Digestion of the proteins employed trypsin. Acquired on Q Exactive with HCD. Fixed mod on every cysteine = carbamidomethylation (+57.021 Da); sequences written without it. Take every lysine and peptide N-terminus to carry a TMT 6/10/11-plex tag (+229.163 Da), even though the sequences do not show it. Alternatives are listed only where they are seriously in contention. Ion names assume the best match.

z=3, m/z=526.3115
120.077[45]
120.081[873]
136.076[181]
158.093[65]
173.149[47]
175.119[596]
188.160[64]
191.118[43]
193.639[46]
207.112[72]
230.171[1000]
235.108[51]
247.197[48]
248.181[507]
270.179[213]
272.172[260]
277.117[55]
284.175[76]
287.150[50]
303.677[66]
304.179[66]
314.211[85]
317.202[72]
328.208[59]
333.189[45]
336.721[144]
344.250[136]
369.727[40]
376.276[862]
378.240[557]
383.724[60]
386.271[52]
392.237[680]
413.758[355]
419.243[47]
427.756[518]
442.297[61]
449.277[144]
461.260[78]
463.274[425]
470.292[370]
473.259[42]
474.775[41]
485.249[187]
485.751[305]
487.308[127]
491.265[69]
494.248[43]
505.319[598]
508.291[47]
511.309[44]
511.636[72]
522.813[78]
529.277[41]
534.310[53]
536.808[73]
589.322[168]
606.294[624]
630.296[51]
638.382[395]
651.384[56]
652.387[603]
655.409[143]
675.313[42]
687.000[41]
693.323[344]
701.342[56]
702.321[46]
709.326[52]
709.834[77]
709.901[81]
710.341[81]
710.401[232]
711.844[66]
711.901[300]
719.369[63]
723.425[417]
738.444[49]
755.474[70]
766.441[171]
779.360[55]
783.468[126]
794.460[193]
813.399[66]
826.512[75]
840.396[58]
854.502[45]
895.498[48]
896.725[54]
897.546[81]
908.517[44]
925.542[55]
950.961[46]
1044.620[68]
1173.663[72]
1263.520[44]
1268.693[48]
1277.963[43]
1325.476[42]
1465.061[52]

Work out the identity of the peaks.
376.276 y1 | 505.319 y2 | 652.387 y3 | 723.425 y4 | 794.460 y5 | 386.271 b1 | 193.639 b1 2+ | 655.409 b4 | 328.208 b4 2+ | 783.468 b5 | 392.237 b5 2+ | 854.502 b6 | 427.756 b6 2+ | 925.542 b7 | 463.274 b7 2+ | 536.808 b8 2+ | 487.308 y2-H2O | 470.292 b2-NH3 | 284.175 b3-NH3 2+ | 638.382 b4-NH3 | 766.441 b5-NH3 | 383.724 b5-NH3 2+ | 419.243 b6-NH3 2+ | 908.517 b7-NH3 | 755.474 a5 | 826.512 a6 | 897.546 a7 | 277.117 internal-FE | 120.081 Imm-F | 230.171 intact tag

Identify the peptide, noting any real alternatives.
  RTPAQAAFEK (99%)

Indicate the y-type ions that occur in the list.
y1, y2, y3, y4 and y5.

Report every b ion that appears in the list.
b1, b4, b5, b6, b7 and b8.